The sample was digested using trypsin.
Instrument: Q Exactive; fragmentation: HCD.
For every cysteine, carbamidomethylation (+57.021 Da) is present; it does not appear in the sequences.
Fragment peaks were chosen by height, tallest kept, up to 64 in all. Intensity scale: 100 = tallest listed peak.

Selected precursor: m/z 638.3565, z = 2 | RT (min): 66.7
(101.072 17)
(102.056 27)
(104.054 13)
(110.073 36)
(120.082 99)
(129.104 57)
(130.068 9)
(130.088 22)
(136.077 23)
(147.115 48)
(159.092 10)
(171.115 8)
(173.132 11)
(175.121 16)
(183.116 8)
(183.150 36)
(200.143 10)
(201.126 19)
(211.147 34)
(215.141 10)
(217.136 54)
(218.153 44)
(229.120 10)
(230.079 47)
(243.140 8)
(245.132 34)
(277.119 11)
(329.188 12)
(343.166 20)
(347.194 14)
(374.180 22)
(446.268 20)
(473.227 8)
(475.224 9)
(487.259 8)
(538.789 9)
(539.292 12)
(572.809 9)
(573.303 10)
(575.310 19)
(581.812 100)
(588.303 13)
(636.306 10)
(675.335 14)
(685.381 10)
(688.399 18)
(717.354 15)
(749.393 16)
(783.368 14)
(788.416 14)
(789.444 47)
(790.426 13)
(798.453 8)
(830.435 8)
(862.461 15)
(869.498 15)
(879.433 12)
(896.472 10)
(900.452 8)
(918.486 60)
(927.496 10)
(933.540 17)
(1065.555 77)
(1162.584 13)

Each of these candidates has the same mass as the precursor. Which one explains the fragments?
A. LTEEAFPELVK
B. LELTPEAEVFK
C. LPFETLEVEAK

C
b and y ions matched: 5 for A, 3 for B and 15 for C.

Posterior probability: 99%
Matched peaks: 102.056 immonium E, 120.082 immonium F, 129.104 y1-18, 130.088 y1-17, 147.115 y1, 183.150 a2, 200.143 y2-18, 201.126 y2-17, 211.147 b2, 215.141 internal-TL, 217.136 internal-PF-28, 218.153 y2, 229.120 internal-EV, 245.132 internal-PF, 277.119 internal-FE, 329.188 y3-18, 347.194 y3, 446.268 y4, 473.227 internal-ETLE, 475.224 internal-PFET, 487.259 b4, 572.809 y10-18^2, 573.303 y10-17^2, 575.310 y5, 581.812 y10^2, 588.303 b5, 688.399 y6, 717.354 internal-PFETLE, 789.444 y7, 830.435 b7, 918.486 y8, 1065.555 y9, 1162.584 y10